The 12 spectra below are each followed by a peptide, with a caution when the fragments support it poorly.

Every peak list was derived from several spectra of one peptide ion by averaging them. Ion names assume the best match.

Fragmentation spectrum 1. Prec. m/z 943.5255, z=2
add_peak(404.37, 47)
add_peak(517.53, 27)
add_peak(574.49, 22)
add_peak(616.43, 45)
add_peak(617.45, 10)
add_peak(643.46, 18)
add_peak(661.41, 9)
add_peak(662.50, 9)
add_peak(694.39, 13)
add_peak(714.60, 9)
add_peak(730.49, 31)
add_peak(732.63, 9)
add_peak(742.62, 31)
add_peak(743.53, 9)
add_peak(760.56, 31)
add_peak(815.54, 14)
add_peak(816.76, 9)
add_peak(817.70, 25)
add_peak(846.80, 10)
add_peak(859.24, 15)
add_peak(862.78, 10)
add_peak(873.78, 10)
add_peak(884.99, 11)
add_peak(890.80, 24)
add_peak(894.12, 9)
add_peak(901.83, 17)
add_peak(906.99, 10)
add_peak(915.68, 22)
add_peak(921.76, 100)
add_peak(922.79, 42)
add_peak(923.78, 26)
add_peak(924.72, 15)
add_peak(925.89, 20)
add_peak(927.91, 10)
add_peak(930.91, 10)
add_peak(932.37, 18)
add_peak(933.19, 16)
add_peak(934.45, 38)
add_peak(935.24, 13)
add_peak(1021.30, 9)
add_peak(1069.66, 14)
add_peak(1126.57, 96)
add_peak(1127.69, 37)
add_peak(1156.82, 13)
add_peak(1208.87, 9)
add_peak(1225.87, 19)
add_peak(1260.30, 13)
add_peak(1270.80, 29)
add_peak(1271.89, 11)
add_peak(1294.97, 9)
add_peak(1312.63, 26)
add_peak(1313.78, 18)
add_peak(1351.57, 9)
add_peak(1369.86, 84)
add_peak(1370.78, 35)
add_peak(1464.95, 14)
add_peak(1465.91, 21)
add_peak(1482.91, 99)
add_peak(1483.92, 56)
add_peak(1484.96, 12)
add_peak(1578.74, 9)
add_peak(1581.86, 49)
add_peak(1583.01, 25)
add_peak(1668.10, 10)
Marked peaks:
ion	m/z
y(5)	616.43
y(6) +N	730.49
y(9) +EPI	1069.66
y(10) +G	1126.57
y(11) +V	1225.87
y(12) +S	1312.63
y(13) +G	1369.86
y(14) +L	1482.91
b(1) +(+304.21)-V	404.37
b(2) +L	517.53
b(3) +G	574.49
b(4) +S	661.41
b(5) +V	760.56
b(6) +G	817.70
b(9) +EPI	1156.82
b(10) +N	1270.80
b(4)-H2O	643.46
b(5)-H2O	742.62
a(5)	732.63
parent-H2O^2	934.45
y(5) isotope	617.45
b(5)-H2O isotope	743.53
y(10) isotope	1127.69
b(10) isotope	1271.89
y(12) isotope	1313.78
y(13) isotope	1370.78
y(14) isotope	1483.92
Peptide candidates:
  (+304.21)-VLGSVGEPINPSAWR	99%
Formula: C78[13C]7H136N23[15N]O24 | Cleavages seen: 8 of 14 | Source protein: Acetyl-coenzyme A synthetase, chloroplastic/glyoxysomal (ACS, B9DGD6) | Order not shown by the fragments: E7-I9, P11-R15

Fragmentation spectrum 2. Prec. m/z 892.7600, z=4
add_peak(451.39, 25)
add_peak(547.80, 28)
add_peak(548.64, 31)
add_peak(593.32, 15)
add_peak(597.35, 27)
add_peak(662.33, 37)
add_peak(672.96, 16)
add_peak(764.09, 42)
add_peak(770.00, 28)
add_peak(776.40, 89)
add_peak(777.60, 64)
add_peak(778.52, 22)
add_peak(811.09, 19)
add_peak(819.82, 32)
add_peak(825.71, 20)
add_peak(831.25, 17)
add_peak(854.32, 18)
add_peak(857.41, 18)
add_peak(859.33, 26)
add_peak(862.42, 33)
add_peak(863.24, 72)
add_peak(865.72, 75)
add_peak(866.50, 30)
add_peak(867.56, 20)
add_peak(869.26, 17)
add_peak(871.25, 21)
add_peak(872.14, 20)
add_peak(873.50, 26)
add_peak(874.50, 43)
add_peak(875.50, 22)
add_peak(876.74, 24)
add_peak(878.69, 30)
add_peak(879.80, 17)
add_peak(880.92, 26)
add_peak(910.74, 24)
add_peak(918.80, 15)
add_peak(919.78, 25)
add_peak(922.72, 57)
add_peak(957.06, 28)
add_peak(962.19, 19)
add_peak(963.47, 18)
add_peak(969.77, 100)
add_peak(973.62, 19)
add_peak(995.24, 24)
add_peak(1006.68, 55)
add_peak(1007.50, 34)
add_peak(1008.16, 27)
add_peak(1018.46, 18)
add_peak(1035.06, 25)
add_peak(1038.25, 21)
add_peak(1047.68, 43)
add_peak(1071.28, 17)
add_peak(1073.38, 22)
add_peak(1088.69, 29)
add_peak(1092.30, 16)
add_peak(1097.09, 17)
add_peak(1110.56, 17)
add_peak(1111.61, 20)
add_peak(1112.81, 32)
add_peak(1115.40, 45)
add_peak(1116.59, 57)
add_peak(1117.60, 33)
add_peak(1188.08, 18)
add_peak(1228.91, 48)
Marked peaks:
ion	m/z
y(1) +K(+304.21)	451.39
y(3) +NP	662.33
y(8)^2	770.00
y(10)^2 +SV	863.24
y(11)^2 +L	919.78
y(14)^2 +C(+57.02)LI	1112.81
b(15)^2	922.72
b(20)^2	1188.08
b(17)-H2O^2	1006.68
b(21)-H2O^2	1228.91
b(18)^2 or b(8)	1073.38
Peptide candidates:
  (+304.21)-INAINAATEAAC(+57.02)LILSVDETVK(+304.21)NPK(+304.21)	99%
Formula: C135[13C]21H267N40[15N]3O48S | Cleavages seen: 7 of 24 | Source protein: T-complex protein 1 subunit eta (CCT7, Q9SF16) | Order not shown by the fragments: I1-A11, C12-I14, S16-V17, D18-T20, V21-K22, N23-P24

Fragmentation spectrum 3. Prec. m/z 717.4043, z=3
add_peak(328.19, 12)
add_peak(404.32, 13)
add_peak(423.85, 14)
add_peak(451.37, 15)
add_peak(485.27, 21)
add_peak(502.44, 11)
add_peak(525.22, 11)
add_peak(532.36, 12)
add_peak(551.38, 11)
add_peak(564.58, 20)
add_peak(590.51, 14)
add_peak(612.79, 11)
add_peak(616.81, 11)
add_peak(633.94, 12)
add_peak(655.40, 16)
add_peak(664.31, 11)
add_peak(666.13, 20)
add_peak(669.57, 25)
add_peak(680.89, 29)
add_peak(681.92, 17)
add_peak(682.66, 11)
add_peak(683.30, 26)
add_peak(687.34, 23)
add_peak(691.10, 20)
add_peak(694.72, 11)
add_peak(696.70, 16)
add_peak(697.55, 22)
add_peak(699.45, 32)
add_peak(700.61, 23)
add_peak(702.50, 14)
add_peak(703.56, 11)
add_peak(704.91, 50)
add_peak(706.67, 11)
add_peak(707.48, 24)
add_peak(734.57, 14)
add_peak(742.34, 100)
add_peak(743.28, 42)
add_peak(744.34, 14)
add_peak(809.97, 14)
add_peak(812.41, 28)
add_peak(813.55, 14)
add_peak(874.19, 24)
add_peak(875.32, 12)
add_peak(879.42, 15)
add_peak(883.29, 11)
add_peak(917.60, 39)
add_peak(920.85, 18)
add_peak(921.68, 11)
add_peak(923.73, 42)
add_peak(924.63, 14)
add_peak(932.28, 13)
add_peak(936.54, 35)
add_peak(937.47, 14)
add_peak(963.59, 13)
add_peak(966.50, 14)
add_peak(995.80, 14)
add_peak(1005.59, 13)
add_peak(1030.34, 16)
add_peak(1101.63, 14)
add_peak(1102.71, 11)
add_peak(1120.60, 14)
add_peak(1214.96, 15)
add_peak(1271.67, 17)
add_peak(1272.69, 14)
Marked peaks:
ion	m/z
y(6)	532.36
y(8) +PL	742.34
y(9) +H	879.42
y(10) +G	936.54
y(11)^2 +I	525.22
y(12) +A	1120.60
b(7)	917.60
b(8) +I	1030.34
b(9) +A	1101.63
b(11) +IG	1271.67
b(12)^2 +H	704.91
b(14)^2 +PL	809.97
b(1) or y(4)	404.32
b(16)^2 or y(19)^2	874.19
y(8) isotope	743.28
y(10) isotope	937.47
b(9) isotope	1102.71
b(11) isotope	1272.69
Peptide candidates:
  (+304.21)-VNVN(+0.98)GGAIAIGHPLGATGAR	80%
  (+304.21)-VN(+0.98)VNGGAIAIGHPLGATGAR	20%
Source protein: 3-ketoacyl-CoA thiolase 5, peroxisomal (KAT5, Q570C8)

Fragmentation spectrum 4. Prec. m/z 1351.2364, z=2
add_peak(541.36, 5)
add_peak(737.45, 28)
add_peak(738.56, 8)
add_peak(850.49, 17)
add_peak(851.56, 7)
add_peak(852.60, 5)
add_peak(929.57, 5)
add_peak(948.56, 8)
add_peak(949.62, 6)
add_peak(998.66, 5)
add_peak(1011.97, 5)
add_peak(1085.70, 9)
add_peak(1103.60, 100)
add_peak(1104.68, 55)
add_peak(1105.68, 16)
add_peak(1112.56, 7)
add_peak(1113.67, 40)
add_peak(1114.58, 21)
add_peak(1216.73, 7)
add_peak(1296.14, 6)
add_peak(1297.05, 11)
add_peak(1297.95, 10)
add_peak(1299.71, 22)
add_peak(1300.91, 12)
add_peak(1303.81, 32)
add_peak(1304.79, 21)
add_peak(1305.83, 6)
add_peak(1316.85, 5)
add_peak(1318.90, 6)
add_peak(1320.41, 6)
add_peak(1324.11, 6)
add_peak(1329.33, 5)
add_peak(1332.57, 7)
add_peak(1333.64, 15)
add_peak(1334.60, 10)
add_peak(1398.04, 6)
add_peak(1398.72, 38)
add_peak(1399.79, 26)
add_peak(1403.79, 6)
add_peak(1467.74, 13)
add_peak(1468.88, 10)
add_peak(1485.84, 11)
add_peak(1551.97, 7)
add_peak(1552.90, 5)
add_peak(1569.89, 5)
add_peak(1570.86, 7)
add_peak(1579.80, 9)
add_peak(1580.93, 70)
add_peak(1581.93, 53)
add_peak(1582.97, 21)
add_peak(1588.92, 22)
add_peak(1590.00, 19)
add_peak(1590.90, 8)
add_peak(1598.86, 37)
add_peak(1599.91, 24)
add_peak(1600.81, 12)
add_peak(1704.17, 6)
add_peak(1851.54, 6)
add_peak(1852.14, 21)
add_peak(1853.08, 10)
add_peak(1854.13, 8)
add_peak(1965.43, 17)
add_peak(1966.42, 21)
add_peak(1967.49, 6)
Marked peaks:
ion	m/z
y(6)	541.36
y(8) +PV	737.45
y(9) +L	850.49
y(10) +V	949.62
y(12) +PG	1103.60
y(13) +L	1216.73
y(14) +S	1303.81
y(16) +WV	1588.92
b(6)	998.66
b(7) +D	1113.67
b(8) +W	1299.71
b(9) +V	1398.72
b(10) +S	1485.84
b(11) +L	1598.86
b(14) +PGV	1852.14
b(10)-H2O	1467.74
b(11)-H2O	1580.93
a(7) or y(12)-H2O	1085.70
y(8) isotope	738.56
y(9) isotope	851.56
y(12) isotope	1104.68
b(7) isotope	1114.58
b(8) isotope	1300.91
y(14) isotope	1304.79
b(9) isotope	1399.79
b(10)-H2O isotope	1468.88
b(11)-H2O isotope	1581.93
y(16) isotope	1590.00
b(11) isotope	1599.91
b(14) isotope	1853.08
Peptide candidates:
  (+304.21)-GIFFTQDWVSLPGVLPVASGGIH	90%
Formula: C121[13C]7H193N30[15N]O33 | Cleavages seen: 10 of 22 | Source protein: Ribulose bisphosphate carboxylase large chain (rbcL, O03042) | Order not shown by the fragments: G1-Q6, P12-G13, P16-V17, A18-H23

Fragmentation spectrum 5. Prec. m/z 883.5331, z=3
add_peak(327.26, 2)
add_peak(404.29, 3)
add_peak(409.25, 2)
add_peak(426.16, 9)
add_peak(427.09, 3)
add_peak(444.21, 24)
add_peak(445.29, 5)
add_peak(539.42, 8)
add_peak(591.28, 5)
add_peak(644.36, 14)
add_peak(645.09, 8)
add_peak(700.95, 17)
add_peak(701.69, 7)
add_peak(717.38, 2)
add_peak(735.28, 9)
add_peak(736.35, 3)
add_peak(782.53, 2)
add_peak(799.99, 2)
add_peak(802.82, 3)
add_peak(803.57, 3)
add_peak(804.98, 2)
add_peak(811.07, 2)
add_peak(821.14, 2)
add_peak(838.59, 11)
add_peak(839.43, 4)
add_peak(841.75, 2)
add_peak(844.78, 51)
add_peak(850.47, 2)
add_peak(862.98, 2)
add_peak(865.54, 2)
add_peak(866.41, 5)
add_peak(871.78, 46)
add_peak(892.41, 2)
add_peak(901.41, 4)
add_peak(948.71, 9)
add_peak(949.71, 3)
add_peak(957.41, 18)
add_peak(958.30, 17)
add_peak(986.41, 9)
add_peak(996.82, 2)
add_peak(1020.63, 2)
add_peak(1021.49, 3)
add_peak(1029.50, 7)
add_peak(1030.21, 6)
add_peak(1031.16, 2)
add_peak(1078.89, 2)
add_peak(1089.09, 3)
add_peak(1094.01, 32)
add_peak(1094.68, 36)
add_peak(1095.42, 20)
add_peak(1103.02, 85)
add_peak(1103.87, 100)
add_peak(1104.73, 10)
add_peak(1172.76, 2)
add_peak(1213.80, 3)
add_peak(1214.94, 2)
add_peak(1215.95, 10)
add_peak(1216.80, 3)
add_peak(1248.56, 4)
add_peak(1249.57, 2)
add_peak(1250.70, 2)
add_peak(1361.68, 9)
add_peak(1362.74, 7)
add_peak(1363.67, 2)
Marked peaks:
ion	m/z
y(4)	444.21
y(5) +F	591.28
y(7) +GS	735.28
y(12)	1248.56
y(13) +L	1361.68
b(4)^2	539.42
b(6)^2 +PI	644.36
b(7)^2 +L	700.95
b(12)^2	957.41
b(13)^2 +G	986.41
b(14)^2 +S	1029.50
b(15)^2 +F	1103.02
b(17)^2 +PQ	1215.95
y(7)-H2O	717.38
b(12)-H2O^2	948.71
b(14)-H2O^2	1020.63
b(15)-H2O^2	1094.01
y(4)-H2O or b(2)^2	426.16
y(4) isotope	445.29
y(7) isotope	736.35
y(12) isotope	1249.57
y(13) isotope	1362.74
Peptide candidates:
  (+304.21)-K(+304.21)LNLPILPTTTIGSFPQTV	99%
Formula: C109[13C]14H206N28[15N]2O33 | Cleavages seen: 8 of 18 | Order not shown by the fragments: K1-L4, P5-I6, P8-I12, P16-Q17, T18-V19

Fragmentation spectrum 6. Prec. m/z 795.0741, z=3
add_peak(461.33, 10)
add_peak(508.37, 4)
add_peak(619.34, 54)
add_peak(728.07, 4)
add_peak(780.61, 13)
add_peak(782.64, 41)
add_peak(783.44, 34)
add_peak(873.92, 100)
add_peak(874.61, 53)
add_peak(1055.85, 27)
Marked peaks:
ion	m/z
y(4)	461.33
y(6) +SA	619.34
y(15)^2	780.61
y(17)^2 +TS	874.61
Peptide candidates:
  (+304.21)-MISTSEEIAQVGTISANGDR	60%
  something unlisted	40%

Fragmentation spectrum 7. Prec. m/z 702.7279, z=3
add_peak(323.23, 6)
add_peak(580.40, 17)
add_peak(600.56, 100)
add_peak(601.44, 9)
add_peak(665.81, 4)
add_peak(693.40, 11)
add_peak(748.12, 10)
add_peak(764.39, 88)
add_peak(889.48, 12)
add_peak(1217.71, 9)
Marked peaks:
ion	m/z
y(5)	889.48
b(9)	1217.71
b(11)^2 +FY	764.39
b(9)-H2O^2	600.56
Peptide candidates:
  (+304.21)-TAEQTPLTAFYAGK(+304.21)	60%
  something unlisted	40%

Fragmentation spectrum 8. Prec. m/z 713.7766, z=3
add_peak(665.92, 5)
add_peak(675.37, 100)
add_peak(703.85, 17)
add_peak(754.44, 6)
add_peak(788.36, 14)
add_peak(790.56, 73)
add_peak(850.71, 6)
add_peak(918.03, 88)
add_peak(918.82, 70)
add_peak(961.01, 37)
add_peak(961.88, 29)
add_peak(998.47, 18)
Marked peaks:
ion	m/z
y(4)	790.56
y(7)^2 +ALK(+304.21)	703.85
b(7)^2	675.37
b(9)^2 +PE	788.36
Peptide candidates:
  (+304.21)-EGLEALK(+304.21)PELK(+304.21)	90%
Formula: C76[13C]21H167N22[15N]3O27 | Cleavages seen: 3 of 10 | Source protein: Malate dehydrogenase 1, mitochondrial (At1g53240, Q9ZP06) | Order not shown by the fragments: E1-E4, A5-K7, P8-E9, L10-K11

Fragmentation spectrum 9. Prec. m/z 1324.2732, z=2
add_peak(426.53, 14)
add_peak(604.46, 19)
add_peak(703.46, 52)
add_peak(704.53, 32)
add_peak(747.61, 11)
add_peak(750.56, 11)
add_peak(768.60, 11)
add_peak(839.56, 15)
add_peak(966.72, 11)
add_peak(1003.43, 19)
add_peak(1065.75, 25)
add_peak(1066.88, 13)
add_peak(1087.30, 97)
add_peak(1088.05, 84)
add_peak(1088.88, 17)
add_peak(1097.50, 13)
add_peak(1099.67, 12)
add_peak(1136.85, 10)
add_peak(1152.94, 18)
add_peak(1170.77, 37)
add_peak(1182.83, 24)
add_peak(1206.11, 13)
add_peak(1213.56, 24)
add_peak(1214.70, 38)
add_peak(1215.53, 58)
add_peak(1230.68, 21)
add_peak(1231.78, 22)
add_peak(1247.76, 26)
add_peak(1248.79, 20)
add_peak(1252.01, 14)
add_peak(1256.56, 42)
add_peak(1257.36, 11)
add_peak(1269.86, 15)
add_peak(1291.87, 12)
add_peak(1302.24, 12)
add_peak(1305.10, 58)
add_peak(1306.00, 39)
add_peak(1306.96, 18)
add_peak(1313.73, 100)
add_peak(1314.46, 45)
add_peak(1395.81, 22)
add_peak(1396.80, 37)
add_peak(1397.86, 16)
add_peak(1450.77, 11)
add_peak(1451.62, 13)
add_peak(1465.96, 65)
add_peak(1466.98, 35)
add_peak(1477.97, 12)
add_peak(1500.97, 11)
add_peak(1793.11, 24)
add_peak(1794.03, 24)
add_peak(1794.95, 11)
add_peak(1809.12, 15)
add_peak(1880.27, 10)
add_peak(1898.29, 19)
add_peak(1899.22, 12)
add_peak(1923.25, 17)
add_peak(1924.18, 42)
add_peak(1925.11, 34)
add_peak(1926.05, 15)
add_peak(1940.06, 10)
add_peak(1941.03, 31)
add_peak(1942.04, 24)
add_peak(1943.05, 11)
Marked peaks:
ion	m/z
y(4)	426.53
y(8)	768.60
y(9) +A	839.56
y(11) +FI	1099.67
y(12) +A	1170.77
y(13) +V	1269.86
y(15) +PV	1465.96
y(16) +K(+304.21)	1898.29
y(20)^2	1136.85
b(5)	750.56
b(6) +K(+304.21)	1182.83
b(9) +PVV	1477.97
b(12) +AFI	1809.12
b(13) +A	1880.27
y(15) isotope	1466.98
y(16) isotope	1899.22
Peptide candidates:
  (+304.21)-ASGTEK(+304.21)PVVAFIAGLTAPPGR	90%
Formula: C106[13C]14H199N31[15N]2O33 | Cleavages seen: 9 of 20 | Source protein: Succinate--CoA ligase [ADP-forming] subunit alpha-1, mitochondrial (At5g08300, P68209) | Order not shown by the fragments: S2-E5, P7-V8, F11-I12, G14-A17, P18-R21

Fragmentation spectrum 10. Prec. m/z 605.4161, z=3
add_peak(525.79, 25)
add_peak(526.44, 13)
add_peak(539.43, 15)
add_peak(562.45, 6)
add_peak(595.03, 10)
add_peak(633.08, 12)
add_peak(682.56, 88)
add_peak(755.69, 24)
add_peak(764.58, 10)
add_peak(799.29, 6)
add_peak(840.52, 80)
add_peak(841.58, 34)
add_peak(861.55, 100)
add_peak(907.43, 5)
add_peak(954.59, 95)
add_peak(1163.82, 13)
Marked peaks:
ion	m/z
y(4)	764.58
y(5) +P	861.55
b(5)	840.52
b(7)^2 +IP	525.79
b(8) +I	1163.82
b(10)^2 +LS	682.56
b(5) isotope	841.58
Peptide candidates:
  (+304.21)-VLPLIIPILSK(+304.21)	90%
Formula: C74[13C]14H156N18[15N]2O19 | Cleavages seen: 5 of 10 | Source protein: Protein ILITYHIA (ILA, F4I893) | Order not shown by the fragments: V1-I5, L9-S10

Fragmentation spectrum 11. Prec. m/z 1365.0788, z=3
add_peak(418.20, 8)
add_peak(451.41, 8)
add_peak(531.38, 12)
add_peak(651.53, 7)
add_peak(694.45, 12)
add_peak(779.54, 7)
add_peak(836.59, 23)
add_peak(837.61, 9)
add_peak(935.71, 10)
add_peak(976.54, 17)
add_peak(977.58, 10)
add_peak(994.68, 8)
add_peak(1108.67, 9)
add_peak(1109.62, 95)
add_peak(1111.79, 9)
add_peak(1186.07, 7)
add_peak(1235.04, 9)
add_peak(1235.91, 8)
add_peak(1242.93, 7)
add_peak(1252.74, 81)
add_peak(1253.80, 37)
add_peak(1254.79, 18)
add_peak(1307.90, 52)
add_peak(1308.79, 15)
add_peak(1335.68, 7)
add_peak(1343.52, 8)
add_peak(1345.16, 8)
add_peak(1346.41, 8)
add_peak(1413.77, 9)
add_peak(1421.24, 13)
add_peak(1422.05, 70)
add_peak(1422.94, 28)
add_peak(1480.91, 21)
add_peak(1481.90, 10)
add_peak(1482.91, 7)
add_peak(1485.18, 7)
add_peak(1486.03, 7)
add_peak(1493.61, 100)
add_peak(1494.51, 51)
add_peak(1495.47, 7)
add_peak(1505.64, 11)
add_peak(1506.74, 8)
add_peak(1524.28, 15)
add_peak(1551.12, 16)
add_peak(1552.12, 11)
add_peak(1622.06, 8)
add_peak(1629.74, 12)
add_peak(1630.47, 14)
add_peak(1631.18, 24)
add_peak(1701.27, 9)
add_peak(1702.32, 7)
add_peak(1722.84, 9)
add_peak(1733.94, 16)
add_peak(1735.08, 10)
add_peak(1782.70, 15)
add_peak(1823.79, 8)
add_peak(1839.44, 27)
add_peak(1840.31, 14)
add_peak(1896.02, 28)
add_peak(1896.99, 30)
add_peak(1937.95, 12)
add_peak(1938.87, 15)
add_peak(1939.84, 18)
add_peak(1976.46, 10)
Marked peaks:
ion	m/z
y(1) +K(+304.21)	451.41
y(3) +SL	651.53
y(5) +GA	779.54
y(6) +G	836.59
y(7) +V	935.71
y(10) +GFL	1252.74
y(12) +ID	1480.91
y(20)^2	1335.68
y(24)^2	1493.61
b(1) +(+304.21)-I	418.20
b(2) +I	531.38
b(3) +Y	694.45
b(7)	994.68
b(8) +N	1108.67
b(22)^2	1421.24
b(26)^2	1629.74
b(7)-H2O	976.54
b(17)-H2O^2	1111.79
y(6) isotope	837.61
b(7)-H2O isotope	977.58
y(10) isotope	1253.80
y(12) isotope	1481.90
Peptide candidates:
  (+304.21)-IIYGGSVNGGNSAELAK(+304.21)EEDIDGFLVGGASLK(+304.21)	90%
Formula: C160[13C]21H294N45[15N]3O58 | Cleavages seen: 13 of 31 | Source protein: Triosephosphate isomerase, chloroplastic (TIM, Q9SKP6) | Order not shown by the fragments: G4-V7, G9-S12, A13-D20, I21-D22, G23-L25, G28-A29, S30-L31

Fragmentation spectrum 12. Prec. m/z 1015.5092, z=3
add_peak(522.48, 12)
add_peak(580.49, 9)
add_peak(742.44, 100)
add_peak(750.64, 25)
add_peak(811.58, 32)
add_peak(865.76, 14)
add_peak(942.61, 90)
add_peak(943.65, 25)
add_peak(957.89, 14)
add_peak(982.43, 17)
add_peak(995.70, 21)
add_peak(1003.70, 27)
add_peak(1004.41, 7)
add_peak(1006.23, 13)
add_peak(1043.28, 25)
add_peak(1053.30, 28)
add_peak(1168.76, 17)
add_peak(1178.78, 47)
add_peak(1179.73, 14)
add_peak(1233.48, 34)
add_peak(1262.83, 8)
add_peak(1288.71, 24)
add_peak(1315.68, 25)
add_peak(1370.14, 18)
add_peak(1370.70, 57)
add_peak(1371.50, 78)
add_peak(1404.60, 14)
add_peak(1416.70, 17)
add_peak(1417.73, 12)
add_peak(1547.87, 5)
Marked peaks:
ion	m/z
y(2) +AK(+304.21)	522.48
y(4) +YG	742.44
y(6) +SI	942.61
y(13)^2	750.64
y(15)^2 +TE	865.76
b(4)	811.58
b(9)	1315.68
b(10) +T	1416.70
b(17)^2	995.70
b(21)^2	1233.48
b(16)-H2O^2	957.89
b(18)-H2O^2	1043.28
b(23)-H2O^2	1288.71
y(6) isotope	943.65
b(10) isotope	1417.73
Peptide candidates:
  (+304.21)-DFMIQGGDFTEGN(+0.98)GTGGISIYGAK(+304.21)	90%
Formula: C120[13C]14H206N32[15N]2O44S | Cleavages seen: 9 of 23 | Source protein: Peptidyl-prolyl cis-trans isomerase CYP20-3, chloroplastic (CYP20-3, P34791) | Order not shown by the fragments: D1-I4, Q5-F9, G12-G17, S19-I20, A23-K24

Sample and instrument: Sample source (organism): Arabidopsis thaliana. Frag. method: CID. Fragment tolerance: 0.5 m/z.